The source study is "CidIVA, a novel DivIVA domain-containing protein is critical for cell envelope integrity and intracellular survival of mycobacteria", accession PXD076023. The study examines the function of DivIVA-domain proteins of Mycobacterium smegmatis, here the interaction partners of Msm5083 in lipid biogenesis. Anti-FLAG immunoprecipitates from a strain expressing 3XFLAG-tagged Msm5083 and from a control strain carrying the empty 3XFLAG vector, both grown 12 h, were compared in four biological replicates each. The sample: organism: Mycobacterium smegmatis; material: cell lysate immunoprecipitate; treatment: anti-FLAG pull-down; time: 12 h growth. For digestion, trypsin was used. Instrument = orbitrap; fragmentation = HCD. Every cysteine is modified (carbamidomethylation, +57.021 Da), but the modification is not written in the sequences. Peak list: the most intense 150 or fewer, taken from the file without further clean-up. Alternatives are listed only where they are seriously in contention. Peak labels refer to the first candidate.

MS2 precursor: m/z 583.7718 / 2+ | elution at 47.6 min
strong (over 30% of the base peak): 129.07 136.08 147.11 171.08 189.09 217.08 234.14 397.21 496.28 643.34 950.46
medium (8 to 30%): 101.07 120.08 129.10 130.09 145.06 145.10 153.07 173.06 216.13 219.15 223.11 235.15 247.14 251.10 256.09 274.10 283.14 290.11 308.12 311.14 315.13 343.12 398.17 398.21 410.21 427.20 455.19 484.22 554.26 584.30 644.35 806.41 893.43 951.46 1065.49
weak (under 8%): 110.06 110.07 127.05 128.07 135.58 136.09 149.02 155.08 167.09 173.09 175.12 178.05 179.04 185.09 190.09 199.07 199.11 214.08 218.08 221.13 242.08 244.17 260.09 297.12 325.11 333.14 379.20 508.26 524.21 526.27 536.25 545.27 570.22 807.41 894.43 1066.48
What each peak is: 120.08 (imm F), 127.05 (internal-GS-H2O), 129.10 (y(1)-H2O), 130.09 (y(1)-NH3), 136.08 (imm Y), 145.06 (internal-GS), 147.11 (y(1)), 173.06 (internal-DG), 189.09 (a(2)), 190.09 (a(2) iso1), 199.07 (b(2)-H2O), 216.13 (y(2)-H2O), 217.08 (b(2)), 218.08 (b(2) iso1), 219.15 (internal-FV-CO), 223.11 (internal-SY-CO), 234.14 (y(2)), 235.15 (y(2) iso1), 242.08 (internal-DGS-H2O), 247.14 (internal-FV), 251.10 (internal-SY), 256.09 (b(3)-H2O), 260.09 (internal-DGS), 274.10 (b(3)), 283.14 (internal-YF-CO), 290.11 (internal-GSY-H2O), 308.12 (internal-GSY), 311.14 (internal-YF), 343.12 (b(4)-H2O), 379.20 (y(3)-H2O), 397.21 (y(3)), 398.17 (internal-SYF), 398.21 (y(3) iso1), 410.21 (internal-YFV), 455.19 (internal-GSYF), 496.28 (y(4)), 643.34 (y(5)), 644.35 (y(5) iso1), 806.41 (y(6)), 893.43 (y(7)), 894.43 (y(7) iso1), 950.46 (y(8)), 951.46 (y(8) iso1), 1065.49 (y(9)), 1066.48 (y(9) iso1)
Hits:
1) TDGSYFVYSK (confidence 99%)
Modifications: none; Chemical formula: C54H75N11O18; Precursor mass error: -0.1 ppm; Matched intensity: 75%; Bonds covered: 9 of 9; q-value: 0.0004; Termini: one end was not made by the enzyme